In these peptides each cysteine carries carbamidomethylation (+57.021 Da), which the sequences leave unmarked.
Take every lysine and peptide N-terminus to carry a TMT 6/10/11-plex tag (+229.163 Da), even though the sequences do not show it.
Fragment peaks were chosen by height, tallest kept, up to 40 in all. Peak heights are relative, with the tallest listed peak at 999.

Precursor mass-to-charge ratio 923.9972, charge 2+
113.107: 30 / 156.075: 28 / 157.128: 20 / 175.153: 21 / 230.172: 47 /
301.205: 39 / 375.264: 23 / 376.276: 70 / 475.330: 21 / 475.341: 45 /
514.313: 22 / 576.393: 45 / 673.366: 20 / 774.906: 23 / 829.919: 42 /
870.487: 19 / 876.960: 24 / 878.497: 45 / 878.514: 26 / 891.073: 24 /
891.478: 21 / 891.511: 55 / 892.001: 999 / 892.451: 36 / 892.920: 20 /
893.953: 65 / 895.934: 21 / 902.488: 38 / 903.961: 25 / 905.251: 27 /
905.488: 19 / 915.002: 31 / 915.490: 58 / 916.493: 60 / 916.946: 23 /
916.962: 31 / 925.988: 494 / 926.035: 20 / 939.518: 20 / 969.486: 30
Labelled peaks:
  230.172 cleaved tag
  301.205 b1
  376.276 y1
  475.341 y2
  576.393 y3
  878.514 y6
  892.001 parent-CH4SO²⁺
  905.488 b7-CH4SO
  915.002 parent-H2O²⁺
  915.490 parent-NH3²⁺
  969.486 b7
Candidate: ATM[+15.9949]GSYISSQTVK
Chance of being right: 90%
PTMs: oxidation on M3
Chemical formula: C74[13C]8H137N17[15N]2O26S
Theoretical neutral mass: 1845.9912 Da
Explained intensity: 52%
Cleavages seen: 5 of 12
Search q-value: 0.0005
Precursor neutral mass: 1845.980 Da

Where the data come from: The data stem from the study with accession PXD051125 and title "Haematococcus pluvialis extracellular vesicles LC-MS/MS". Sample details: organism: Haematococcus pluvialis; material: extracellular vesicles from culture medium; treatment: high light (350 µmol/m2/s) and sodium acetate (45 mM) stress; extract: exosome protein extraction kit, tryptic peptides; method: TMT labelling, HPLC fractionation, LC-MS/MS. The peptides result from digestion with trypsin.